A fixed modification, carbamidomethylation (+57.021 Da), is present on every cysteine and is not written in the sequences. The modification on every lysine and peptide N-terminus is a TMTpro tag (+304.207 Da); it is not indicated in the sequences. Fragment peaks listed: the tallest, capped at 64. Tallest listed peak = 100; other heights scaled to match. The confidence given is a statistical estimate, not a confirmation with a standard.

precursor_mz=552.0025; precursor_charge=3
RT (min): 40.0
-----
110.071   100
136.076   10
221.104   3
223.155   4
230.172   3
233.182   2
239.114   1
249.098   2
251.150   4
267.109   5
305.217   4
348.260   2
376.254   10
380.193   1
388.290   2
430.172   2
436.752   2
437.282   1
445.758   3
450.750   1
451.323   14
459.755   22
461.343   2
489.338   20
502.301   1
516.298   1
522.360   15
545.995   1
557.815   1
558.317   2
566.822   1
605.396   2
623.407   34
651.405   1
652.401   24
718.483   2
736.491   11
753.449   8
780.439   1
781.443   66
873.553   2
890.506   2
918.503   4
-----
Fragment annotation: y1 +K at 451.323; y2 +A at 522.360; y3 +T at 623.407; y4 +L at 736.491; y5 +H at 873.553; y5²⁺ at 437.282; b1 +A at 376.254; b2 +L at 489.338; b3 +Y at 652.401; b4 +E at 781.443; b5 +H at 918.503; b5²⁺ at 459.755; b6²⁺ +L at 516.298; b7²⁺ +T at 566.822; y3-H2O at 605.396; y4-H2O at 718.483; b5-H2O²⁺ at 450.750; b7-H2O²⁺ at 557.815; a1 at 348.260; a2 at 461.343; a4 at 753.449; a5 at 890.506; precursor-H2O³⁺ at 545.995; internal-HL-CO at 223.155; internal-EH-CO at 239.114; internal-EH-H2O at 249.098; internal-HL at 251.150; internal-EH at 267.109; internal-EHL at 380.193; internal-YEH at 430.172; Imm-H at 110.071; Imm-Y at 136.076; cleaved tag at 305.217; b7-H2O²⁺ M+1 at 558.317
Match: ALYEHLTAK (firm, 99%)
Modified residues: only the fixed ones | Chemical formula: C64[13C]14H126N14[15N]4O20 | Precursor error: +6.6 ppm | Matched intensity: 95% | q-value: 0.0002 | Taxon: Homo sapiens | Observed mass: 1652.986 Da | Order not fixed by the main ion series: none

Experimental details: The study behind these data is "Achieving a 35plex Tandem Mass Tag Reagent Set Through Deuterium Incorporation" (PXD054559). The biological material was derived from Homo sapiens. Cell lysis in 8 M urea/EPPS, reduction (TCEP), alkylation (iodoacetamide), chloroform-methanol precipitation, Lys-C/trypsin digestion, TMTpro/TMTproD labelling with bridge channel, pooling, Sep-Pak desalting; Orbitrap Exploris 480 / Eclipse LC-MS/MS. Sample conditions: material: cells. The protein sample was treated with trypsin for digestion. Peptide fragmentation: HCD.